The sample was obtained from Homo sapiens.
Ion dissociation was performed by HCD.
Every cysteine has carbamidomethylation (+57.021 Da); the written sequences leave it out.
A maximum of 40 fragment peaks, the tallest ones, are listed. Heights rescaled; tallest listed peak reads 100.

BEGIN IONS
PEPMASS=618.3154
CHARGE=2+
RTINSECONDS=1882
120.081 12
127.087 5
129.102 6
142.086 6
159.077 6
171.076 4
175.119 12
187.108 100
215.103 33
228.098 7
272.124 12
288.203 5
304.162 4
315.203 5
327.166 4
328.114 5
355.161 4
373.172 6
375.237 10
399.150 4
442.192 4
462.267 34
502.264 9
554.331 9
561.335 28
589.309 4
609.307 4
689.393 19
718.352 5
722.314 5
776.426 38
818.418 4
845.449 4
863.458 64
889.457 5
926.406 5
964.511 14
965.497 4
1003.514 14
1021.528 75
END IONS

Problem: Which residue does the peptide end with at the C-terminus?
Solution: It is arginine (R).

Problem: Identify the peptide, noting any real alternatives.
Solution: DVGTSSQVSSLR
Conf.: 0.99

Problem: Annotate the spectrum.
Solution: 159.08: internal-GT, 175.12: y1, 187.11: a2, 215.10: b2, 272.12: b3, 288.20: y2, 355.16: b4-H2O, 373.17: b4, 375.24: y3, 442.19: b5-H2O, 462.27: y4, 502.26: y10-H2O²⁺, 561.34: y5, 609.31: p-H2O²⁺, 689.39: y6, 776.43: y7, 845.45: y8-H2O, 863.46: y8, 964.51: y9, 1003.51: y10-H2O, 1021.53: y10

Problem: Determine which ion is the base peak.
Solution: You are looking at a2 at m/z 187.108, which corresponds to the first 2 residues (DV), charge 1+, minus CO.